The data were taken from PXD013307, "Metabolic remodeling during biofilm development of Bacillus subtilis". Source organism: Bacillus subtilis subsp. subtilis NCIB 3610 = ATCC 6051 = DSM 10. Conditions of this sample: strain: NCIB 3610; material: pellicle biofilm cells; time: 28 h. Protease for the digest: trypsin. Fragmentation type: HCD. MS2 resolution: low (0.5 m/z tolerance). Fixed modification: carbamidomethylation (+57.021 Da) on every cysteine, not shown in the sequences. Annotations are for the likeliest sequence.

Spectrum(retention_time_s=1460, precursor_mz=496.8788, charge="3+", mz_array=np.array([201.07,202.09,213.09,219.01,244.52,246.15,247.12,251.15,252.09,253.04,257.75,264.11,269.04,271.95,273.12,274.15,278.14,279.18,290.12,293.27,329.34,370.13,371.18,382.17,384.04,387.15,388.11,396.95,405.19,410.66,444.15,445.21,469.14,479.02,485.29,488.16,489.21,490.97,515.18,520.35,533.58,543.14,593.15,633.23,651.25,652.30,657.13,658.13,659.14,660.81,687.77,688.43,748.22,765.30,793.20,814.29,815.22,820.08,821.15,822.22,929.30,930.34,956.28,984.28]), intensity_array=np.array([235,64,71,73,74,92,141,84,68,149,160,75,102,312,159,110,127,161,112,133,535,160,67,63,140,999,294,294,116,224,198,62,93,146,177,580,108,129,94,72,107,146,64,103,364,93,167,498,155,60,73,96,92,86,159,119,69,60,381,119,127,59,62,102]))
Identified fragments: 290.12 is y2, 387.15 is y3, 488.16 is y4, 244.52 is y4^2+, 651.25 is y5, 814.29 is y6, 929.30 is y7, 533.58 is y8^2+, 658.13 is b10^2+, 370.13 is y3-NH3, 405.19 is b3-H2O, 329.34 is b5-H2O^2+, 410.66 is b6-H2O^2+, 264.11 is a2, 490.97 is precursor-H2O^3+, 388.11 is y3 iso1, 489.21 is y4 iso1, 652.30 is y5 iso1, 815.22 is y6 iso1, 930.34 is y7 iso1
First choice: QYMHDYYTPDR
Certainty: 99%
Chemical formula: C66H89N17O21S; Theoretical neutral mass: 1487.6140 Da; Precursor mass error: +0.4 ppm; Intensity explained: 47%; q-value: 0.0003; Organism: Bacillus subtilis; Precursor neutral mass: 1487.615 Da; Order not shown by the fragments: Q1-M3